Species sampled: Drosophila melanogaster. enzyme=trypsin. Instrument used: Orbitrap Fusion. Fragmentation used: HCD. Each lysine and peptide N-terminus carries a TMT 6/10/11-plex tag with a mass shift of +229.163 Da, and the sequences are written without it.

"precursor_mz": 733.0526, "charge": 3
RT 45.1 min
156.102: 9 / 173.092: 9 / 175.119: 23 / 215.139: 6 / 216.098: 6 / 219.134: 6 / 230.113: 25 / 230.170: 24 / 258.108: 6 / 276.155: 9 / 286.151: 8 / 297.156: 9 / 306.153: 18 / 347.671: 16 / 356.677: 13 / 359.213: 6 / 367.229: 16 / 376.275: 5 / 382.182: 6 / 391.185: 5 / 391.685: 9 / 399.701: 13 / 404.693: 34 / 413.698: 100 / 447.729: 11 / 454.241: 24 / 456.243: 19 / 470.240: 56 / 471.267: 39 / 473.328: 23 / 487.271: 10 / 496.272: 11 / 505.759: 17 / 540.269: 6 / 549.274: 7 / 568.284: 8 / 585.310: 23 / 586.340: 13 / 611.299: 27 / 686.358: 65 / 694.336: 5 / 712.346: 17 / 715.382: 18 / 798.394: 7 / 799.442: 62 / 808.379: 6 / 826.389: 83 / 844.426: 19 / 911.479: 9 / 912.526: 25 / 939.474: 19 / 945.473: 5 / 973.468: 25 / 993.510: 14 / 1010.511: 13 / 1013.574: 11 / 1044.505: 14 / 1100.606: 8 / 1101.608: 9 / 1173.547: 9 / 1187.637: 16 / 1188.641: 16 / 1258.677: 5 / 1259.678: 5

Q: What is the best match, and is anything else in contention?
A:
* HEDTNLASSTLITNPAQR | 0.99

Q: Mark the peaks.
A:
ion	m/z
y1	175.119
y4	471.267
y5	585.310
y6	686.358
y7	799.442
y8	912.526
y9	1013.574
y10	1100.606
y11	1187.637
y12	1258.677
b1	367.229
b2	496.272
b3	611.299
b3^2	306.153
b4	712.346
b4^2	356.677
b5	826.389
b5^2	413.698
b6	939.474
b6^2	470.240
b7	1010.511
b7^2	505.759
b8^2	549.274
y2-NH3	286.151
y4-NH3	454.241
y5-NH3	568.284
b4-H2O	694.336
b4-H2O^2	347.671
b5-H2O	808.379
b5-H2O^2	404.693
b8-H2O^2	540.269
a5	798.394
a6	911.479
internal TL	215.139
internal TN	216.098
internal PAQ	297.156
whole tag	230.170
y10 isotope	1101.608
y11 isotope	1188.641
y12 isotope	1259.678

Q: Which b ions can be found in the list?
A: b1, b2, b3, b4, b5, b6, b7 and b8.

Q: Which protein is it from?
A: Kurtz arrestin (krz, Q9V393), residues 337 to 354.

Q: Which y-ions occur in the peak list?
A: y1, y4, y5, y6, y7, y8, y9, y10, y11 and y12.